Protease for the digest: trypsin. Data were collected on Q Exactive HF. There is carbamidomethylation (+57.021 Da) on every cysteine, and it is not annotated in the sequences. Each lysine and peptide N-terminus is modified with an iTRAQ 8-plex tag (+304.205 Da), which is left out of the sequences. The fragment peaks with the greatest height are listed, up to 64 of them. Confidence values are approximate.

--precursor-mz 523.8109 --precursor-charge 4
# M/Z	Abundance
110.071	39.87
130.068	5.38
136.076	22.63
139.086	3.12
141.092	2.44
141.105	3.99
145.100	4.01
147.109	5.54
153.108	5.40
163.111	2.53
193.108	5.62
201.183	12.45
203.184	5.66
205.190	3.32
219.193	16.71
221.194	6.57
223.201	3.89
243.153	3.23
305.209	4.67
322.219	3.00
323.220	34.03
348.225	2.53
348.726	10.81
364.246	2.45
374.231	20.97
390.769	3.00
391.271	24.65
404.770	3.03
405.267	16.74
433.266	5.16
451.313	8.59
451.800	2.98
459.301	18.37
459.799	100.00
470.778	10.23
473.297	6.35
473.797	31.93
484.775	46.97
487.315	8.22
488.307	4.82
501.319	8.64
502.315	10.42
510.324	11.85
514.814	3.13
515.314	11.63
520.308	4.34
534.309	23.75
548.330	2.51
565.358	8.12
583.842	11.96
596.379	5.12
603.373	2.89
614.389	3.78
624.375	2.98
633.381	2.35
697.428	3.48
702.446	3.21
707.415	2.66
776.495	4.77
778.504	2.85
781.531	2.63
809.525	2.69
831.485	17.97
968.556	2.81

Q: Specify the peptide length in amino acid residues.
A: The peptide is 13 residues long.

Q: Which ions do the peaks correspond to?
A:
y1: 451.313
y2: 565.358
b1: 433.266
b3: 603.373
b4: 702.446
b5: 831.485
b6^2: 484.775
b7^2: 534.309
b8^2: 583.842
b9^2: 633.381
y2-17: 548.330
b9-18^2: 624.375
imm(H): 110.071
imm(Y): 136.076
intact tag: 305.209

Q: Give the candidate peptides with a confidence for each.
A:
- QIGVEHVVVYVNK - near certain, 99%